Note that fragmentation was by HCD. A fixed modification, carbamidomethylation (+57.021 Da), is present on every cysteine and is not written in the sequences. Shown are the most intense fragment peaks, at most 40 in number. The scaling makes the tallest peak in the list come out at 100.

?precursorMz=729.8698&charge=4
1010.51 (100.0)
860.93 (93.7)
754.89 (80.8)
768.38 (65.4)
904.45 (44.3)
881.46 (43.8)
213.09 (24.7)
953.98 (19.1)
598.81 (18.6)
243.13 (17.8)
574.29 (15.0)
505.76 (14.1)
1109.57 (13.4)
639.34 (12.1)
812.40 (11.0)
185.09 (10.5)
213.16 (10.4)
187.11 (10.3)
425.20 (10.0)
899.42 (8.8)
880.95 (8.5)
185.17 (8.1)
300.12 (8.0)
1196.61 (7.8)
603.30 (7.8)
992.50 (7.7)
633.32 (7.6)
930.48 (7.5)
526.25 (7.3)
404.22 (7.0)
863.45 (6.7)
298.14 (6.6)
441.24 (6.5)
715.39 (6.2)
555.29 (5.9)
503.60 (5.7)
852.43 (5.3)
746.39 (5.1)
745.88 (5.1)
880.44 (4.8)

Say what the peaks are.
[(404.22, "y4"), (633.32, "y6"), (899.42, "y8"), (754.89, "y14(2+)"), (503.60, "y14(3+)"), (812.40, "y15(2+)"), (860.93, "y16(2+)"), (574.29, "y16(3+)"), (904.45, "y17(2+)"), (603.30, "y17(3+)"), (953.98, "y18(2+)"), (425.20, "b4"), (526.25, "b5"), (639.34, "b6"), (768.38, "b7"), (881.46, "b8"), (1010.51, "b9"), (1109.57, "b10"), (1196.61, "b11"), (745.88, "y14-H2O(2+)"), (863.45, "b8-H2O"), (992.50, "b9-H2O"), (185.09, "int. SP"), (187.11, "int. VS"), (213.09, "int. PD"), (243.13, "int. LE"), (300.12, "int. SPD"), (746.39, "y14-H2O(2+) M+1")]

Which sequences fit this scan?
#1 PPTETLELEVSPDPASQILEHTQGAEK: confident, 99%

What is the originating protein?
FK506-binding protein-like (FKBPL, Q9UIM3), residues 42 to 68.

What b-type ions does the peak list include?
b4, b5, b6, b7, b8, b9, b10 and b11.

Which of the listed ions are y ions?
y4, y6, y8, y14, y15, y16, y17 and y18.